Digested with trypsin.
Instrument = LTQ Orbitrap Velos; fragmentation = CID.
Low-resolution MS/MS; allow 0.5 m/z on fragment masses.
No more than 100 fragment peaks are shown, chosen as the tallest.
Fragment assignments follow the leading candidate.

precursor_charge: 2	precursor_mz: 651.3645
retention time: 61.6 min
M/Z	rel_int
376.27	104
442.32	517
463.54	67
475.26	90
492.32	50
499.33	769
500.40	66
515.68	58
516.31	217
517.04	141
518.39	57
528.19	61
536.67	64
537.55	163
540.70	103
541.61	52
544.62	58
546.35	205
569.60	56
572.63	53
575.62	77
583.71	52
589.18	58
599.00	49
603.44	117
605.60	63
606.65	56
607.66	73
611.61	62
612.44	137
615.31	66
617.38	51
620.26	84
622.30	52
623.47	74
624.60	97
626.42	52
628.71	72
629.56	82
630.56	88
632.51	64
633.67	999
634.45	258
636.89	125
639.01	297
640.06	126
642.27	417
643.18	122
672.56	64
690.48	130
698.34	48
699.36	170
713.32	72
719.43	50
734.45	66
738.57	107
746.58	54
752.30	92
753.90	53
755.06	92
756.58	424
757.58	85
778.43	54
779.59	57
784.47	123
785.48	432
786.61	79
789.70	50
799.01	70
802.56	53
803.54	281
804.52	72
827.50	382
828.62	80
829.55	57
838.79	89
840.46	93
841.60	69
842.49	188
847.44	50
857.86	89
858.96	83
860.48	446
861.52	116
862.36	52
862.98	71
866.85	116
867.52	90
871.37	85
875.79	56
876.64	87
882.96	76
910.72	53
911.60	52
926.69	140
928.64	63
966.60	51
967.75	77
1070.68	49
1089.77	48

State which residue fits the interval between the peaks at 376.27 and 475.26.
With a residue mass of 99.07, valine (V) matches the gap of 98.99.

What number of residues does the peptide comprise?
13 residues long.

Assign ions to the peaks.
b3 376.27 | y4 442.32 | b4 475.26 | y5 499.33 | y5 13C 500.40 | a5 518.39 | y11²⁺ 537.55 | b5 546.35 | b6 603.44 | y6 612.44 | p-H2O²⁺ 642.27 | b7 690.48 | y7 699.36 | y8 756.58 | y8 13C 757.58 | b8-H2O 785.48 | b8-H2O 13C 786.61 | b8 803.54 | b8 13C 804.52 | y9 827.50 | y9 13C 828.62 | b9-H2O 842.49 | b9 860.48 | b9 13C 861.52 | y10 926.69 | b11 1070.68

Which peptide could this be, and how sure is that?
- DIFVAGSIGPLGR 0.99